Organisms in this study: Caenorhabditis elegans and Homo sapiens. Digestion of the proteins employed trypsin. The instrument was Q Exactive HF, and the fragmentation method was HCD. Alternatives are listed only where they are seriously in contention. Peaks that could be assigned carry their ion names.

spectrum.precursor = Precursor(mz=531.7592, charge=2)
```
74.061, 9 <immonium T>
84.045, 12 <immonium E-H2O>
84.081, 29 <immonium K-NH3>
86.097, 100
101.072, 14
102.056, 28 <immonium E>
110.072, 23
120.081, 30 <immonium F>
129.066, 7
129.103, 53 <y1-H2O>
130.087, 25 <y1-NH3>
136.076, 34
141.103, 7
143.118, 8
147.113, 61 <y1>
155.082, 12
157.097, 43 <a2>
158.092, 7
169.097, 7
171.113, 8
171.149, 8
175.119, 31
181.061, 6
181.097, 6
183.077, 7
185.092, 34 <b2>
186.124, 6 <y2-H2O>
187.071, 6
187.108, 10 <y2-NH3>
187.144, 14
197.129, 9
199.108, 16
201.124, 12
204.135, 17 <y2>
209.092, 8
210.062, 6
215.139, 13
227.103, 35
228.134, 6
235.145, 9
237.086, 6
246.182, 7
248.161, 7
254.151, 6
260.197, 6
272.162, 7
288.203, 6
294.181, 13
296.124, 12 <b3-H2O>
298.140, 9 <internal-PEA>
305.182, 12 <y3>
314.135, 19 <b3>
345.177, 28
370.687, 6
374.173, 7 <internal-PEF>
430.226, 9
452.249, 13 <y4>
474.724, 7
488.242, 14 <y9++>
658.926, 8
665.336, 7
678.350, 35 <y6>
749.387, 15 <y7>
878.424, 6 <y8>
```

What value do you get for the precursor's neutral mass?
1061.504 Da, which is the difference m/z − 1.00728 multiplied by 2.

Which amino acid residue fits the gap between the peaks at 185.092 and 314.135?
A gap of 129.043 fits glutamate (E), residue mass 129.043.

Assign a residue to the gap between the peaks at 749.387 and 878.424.
The gap amounts to 129.037; the matching residue is glutamate (E) at residue mass 129.043.

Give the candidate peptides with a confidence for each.
SPEAPEFTGK
How sure: 99%

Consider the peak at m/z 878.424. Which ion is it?
m/z 878.424 is labelled y8, which refers to the last 8 residues (EAPEFTGK), charge 1+.